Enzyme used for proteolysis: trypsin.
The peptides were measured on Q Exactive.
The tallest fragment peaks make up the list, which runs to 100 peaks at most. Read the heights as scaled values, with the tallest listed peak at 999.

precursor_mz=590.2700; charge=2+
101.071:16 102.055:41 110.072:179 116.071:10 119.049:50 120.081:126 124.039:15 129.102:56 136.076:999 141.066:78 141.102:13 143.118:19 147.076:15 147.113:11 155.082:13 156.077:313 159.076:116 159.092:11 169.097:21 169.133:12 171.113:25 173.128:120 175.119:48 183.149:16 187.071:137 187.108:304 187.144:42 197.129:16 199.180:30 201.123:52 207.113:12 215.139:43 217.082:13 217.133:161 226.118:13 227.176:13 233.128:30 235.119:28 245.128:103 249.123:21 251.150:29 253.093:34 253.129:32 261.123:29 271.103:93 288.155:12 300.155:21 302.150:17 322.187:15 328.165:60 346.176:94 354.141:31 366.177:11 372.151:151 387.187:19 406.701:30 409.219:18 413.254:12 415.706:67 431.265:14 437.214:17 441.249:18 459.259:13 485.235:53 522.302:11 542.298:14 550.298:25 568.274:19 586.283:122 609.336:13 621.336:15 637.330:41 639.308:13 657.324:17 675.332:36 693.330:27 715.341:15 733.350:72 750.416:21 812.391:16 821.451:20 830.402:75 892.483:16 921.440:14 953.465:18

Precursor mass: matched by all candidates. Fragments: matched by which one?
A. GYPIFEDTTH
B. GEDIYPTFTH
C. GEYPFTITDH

C (GEYPFTITDH).

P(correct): 99%
Ion assignments: 136.08 -> imm. Y, 156.08 -> y1, 110.07 -> imm. H, 217.13 -> int. PF-CO, 372.15 -> y3, 187.07 -> b2, 120.08 -> imm. F, 586.28 -> y5, 159.08 -> a2, 245.13 -> int. PF, 346.18 -> int. PFT, 271.10 -> y2, 830.40 -> y7, 733.35 -> y6, 415.71 -> y7(2+), 328.17 -> int. PFT-H2O, 485.24 -> y4, 215.14 -> int. TI, 187.14 -> int. TI-CO, 102.06 -> imm. E, 675.33 -> int. PFTITD, 253.09 -> y2-H2O, 354.14 -> y3-H2O, 233.13 -> int. YP-CO, 406.70 -> y7-H2O(2+), 261.12 -> int. YP, 249.12 -> int. FT, 568.27 -> y5-H2O, 812.39 -> y7-H2O, 197.13 -> int. TI-H2O, 715.34 -> y6-H2O, 217.08 -> int. TD, 459.26 -> int. PFTI